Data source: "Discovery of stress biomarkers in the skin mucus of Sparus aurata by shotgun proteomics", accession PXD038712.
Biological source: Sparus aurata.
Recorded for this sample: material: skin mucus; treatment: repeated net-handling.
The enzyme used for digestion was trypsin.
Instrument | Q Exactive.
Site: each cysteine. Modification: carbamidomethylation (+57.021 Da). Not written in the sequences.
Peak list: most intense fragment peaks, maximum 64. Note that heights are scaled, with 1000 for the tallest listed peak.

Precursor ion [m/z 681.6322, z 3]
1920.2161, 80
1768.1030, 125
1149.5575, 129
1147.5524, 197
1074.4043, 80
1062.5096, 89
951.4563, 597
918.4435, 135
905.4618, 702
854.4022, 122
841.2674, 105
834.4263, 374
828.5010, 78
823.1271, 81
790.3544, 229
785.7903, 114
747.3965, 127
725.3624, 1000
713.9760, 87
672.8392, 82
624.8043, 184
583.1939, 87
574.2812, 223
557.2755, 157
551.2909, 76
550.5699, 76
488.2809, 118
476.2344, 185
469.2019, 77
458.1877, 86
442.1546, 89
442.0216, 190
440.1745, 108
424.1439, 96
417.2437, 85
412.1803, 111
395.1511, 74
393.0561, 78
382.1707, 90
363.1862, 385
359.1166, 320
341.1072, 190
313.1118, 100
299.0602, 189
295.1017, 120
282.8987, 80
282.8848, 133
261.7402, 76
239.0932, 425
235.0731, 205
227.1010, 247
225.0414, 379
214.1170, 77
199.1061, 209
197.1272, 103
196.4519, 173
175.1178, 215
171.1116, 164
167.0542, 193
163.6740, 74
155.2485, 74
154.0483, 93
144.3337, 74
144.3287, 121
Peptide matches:
1) QENSCSTSPTPEPASASHR: highly likely, 90%
Modifications: only the fixed ones
Chemical formula: C80H127N27O34S
Calculated monoisotopic mass: 2041.8759 Da
Error: -0.6 ppm
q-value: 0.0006
Protein's organism: Sparus aurata
Order not shown by the fragments: Q1-S8, P9-T10, P13-A14, S15-H18
Ions assigned:
  175.12 y1
  363.19 y7^2+
  442.15 b4-NH3
  476.23 y9^2+
  557.28 y5
  725.36 y7
  854.40 y8
  951.46 y9
  1074.40 b10-H2O
  1149.56 y11